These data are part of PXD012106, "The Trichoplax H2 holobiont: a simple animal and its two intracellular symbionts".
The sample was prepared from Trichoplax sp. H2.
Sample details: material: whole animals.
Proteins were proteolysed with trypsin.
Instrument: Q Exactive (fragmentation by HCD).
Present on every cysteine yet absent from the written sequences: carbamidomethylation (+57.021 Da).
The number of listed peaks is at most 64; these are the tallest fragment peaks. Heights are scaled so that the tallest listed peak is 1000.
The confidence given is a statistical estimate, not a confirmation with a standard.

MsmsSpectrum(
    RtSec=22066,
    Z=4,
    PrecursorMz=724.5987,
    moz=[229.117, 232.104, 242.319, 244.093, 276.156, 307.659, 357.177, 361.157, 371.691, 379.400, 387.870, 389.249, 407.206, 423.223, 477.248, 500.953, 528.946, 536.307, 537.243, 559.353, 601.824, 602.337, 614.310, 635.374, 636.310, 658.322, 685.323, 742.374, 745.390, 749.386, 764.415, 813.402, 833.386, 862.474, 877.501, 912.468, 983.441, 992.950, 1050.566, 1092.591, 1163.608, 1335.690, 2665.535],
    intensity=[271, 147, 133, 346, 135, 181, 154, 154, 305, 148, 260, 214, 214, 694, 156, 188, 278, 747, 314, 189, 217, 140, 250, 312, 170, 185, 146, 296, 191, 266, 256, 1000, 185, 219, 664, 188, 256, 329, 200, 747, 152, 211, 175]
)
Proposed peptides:
* KLEDQQAVEDADM(ox)ENIQDTFGINKK	probable
Modified residues: oxidation on M13; Elemental formula: C121H195N33O47S; Mass error: +1.8 ppm; Share of listed intensity explained: 29%; Cleavages seen: 7 of 24; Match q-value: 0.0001; Order taken from the database: K1-Q5, E9-I16, Q17-F20, G21-I22, N23-K25
Assigned peaks: 813.402 is b7, 371.691 is b6²⁺, 742.374 is b6, 983.441 is y17-H2O²⁺, 614.310 is b5, 407.206 is b7²⁺, 389.249 is y3, 1050.566 is y9, 559.353 is y5, 912.468 is b8, 307.659 is b5²⁺, 357.177 is int. ENI